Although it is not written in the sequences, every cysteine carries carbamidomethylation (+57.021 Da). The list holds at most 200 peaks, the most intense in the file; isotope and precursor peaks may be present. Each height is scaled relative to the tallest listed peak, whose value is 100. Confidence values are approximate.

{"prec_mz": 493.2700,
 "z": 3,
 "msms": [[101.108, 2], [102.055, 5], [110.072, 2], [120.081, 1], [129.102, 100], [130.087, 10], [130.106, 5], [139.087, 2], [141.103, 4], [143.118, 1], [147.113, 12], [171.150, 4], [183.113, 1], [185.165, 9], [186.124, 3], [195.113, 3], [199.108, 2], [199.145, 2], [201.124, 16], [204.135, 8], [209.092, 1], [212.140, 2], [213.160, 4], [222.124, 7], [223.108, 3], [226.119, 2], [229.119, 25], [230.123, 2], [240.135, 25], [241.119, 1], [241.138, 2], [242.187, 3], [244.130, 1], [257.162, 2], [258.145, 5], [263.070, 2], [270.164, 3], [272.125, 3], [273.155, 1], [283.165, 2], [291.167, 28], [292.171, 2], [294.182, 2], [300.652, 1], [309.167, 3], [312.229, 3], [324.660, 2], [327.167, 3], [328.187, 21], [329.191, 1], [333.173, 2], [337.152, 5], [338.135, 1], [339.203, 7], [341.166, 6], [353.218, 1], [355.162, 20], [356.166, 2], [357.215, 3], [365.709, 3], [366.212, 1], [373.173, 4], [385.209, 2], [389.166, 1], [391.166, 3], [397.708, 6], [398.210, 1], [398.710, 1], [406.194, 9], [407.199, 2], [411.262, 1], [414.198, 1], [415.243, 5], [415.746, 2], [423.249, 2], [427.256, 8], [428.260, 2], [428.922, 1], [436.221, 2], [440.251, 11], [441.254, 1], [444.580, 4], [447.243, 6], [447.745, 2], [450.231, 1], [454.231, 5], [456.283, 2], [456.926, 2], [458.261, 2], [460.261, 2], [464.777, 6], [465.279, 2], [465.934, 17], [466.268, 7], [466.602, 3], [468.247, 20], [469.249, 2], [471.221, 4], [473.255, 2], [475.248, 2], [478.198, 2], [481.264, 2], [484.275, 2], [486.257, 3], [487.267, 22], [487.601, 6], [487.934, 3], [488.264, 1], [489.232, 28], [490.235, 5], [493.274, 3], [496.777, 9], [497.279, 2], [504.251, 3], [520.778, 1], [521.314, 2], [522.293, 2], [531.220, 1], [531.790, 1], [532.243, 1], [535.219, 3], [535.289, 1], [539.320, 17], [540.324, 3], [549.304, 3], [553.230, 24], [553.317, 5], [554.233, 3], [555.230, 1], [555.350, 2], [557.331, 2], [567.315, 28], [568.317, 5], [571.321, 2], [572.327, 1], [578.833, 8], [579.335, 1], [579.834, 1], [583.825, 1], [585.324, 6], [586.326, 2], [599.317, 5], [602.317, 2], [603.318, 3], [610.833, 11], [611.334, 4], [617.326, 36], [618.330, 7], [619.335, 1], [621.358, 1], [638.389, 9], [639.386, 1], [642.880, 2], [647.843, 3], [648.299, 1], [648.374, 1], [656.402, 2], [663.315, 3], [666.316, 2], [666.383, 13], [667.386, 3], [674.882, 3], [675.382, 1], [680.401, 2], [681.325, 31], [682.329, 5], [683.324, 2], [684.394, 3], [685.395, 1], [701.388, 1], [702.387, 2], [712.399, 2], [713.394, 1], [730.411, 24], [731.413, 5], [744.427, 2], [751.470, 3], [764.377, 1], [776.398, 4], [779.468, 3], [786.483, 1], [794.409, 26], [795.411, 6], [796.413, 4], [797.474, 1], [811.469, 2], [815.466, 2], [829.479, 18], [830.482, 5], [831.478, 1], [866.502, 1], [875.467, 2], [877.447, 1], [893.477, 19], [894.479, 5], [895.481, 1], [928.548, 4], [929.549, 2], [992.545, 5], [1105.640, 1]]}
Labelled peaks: 101.108 is imm. K; 102.055 is a1; 129.102 is y1-H2O; 130.087 is y1-NH3; 130.106 is y1-H2O M+1; 147.113 is y1; 171.150 is internal-VV-CO; 185.165 is internal-LV-CO; 186.124 is y2-H2O; 199.145 is internal-VV; 201.124 is internal-DL-CO; 204.135 is y2; 213.160 is internal-LV; 229.119 is internal-DL; 230.123 is internal-DL M+1; 240.135 is b2-H2O; 241.119 is b2-NH3; 241.138 is b2-H2O M+1; 242.187 is internal-IK; 244.130 is internal-KD; 258.145 is b2; 263.070 is internal-M[Oxidation]D; 273.155 is y3-H2O; 291.167 is y3; 292.171 is y3 M+1; 309.167 is y6-CH4SO++; 312.229 is internal-LVV; 328.187 is internal-DLV; 329.191 is internal-DLV M+1; 341.166 is y6++; 355.162 is b3-H2O; 356.166 is b3-H2O M+1; 357.215 is internal-KDL; 365.709 is y7-CH4SO++; 366.212 is y7-CH4SO++ M+1; 373.173 is b3; 389.166 is y4-NH3; 391.166 is internal-KM[Oxidation]D; 397.708 is y7++; 398.210 is y7++ M+1; 398.710 is y7++ M+2; 406.194 is y4; 407.199 is y4 M+1; 415.243 is y8-CH4SO++; 415.746 is y8-CH4SO++ M+1; 427.256 is internal-DLVV; 428.260 is internal-DLVV M+1; 447.243 is y8++; 447.745 is y8++ M+1; 456.283 is internal-KDLV; 458.261 is a4; 464.777 is y9-CH4SO++; 465.279 is y9-CH4SO++ M+1; 468.247 is b4-H2O; 469.249 is b4-H2O M+1; 478.198 is internal-KM[Oxidation]DS; 486.257 is b4; 487.267 is parent-H2O+++; 487.601 is parent-H2O+++ M+1; 487.934 is parent-H2O+++ M+2; 488.264 is parent-H2O+++ M+3; 489.232 is y5-CH4SO; 490.235 is y5-CH4SO M+1; 493.274 is parent+++; 496.777 is y9++; 497.279 is y9++ M+1; 504.251 is internal-IKM[Oxidation]D; 521.314 is y10-CH4SO++; 535.219 is y5-H2O; 553.230 is y5; 553.317 is y10++; 554.233 is y5 M+1; 555.230 is y5 M+2; 557.331 is a5; 567.315 is b5-H2O; 568.317 is b5-H2O M+1; 578.833 is y11-CH4SO++; 579.335 is y11-CH4SO++ M+1; 579.834 is y11-CH4SO++ M+2; 585.324 is b5; 586.326 is b5 M+1; 602.317 is y11-NH3++; 610.833 is y11++; 611.334 is y11++ M+1; 617.326 is y6-CH4SO; 618.330 is y6-CH4SO M+1; 619.335 is y6-CH4SO M+2; 642.880 is y12-CH4SO++; 656.402 is a6; 663.315 is y6-H2O; 666.383 is b6-H2O; 667.386 is b6-H2O M+1; 674.882 is y12++; 675.382 is y12++ M+1; 681.325 is y6; 682.329 is y6 M+1; 683.324 is y6 M+2; 684.394 is b6; 685.395 is b6 M+1; 730.411 is y7-CH4SO; 731.413 is y7-CH4SO M+1; 776.398 is y7-H2O; 779.468 is b7-H2O; 794.409 is y7; 795.411 is y7 M+1; 796.413 is y7 M+2; 797.474 is b7; 829.479 is y8-CH4SO; 830.482 is y8-CH4SO M+1; 831.478 is y8-CH4SO M+2; 875.467 is y8-H2O; 893.477 is y8; 894.479 is y8 M+1; 895.481 is y8 M+2; 928.548 is y9-CH4SO; 929.549 is y9-CH4SO M+1; 992.545 is y9; 1105.640 is y10
Peptide candidates:
  EKDLVVIKM[Oxidation]DSGK - 0.99
Modified residues: oxidation on M9
Intensity explained: 80%
Backbone bonds with an ion: 12 of 12
Precursor neutral mass: 1476.788 Da
Stretches of unproven order: none

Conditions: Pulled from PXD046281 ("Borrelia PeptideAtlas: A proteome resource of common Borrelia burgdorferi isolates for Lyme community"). The sample was prepared from Borreliella burgdorferi. The sample: run type: fraction series; strain: B31-5A4; extract: total proteome, high pH reversed-phase fractionation; fraction: fraction 12.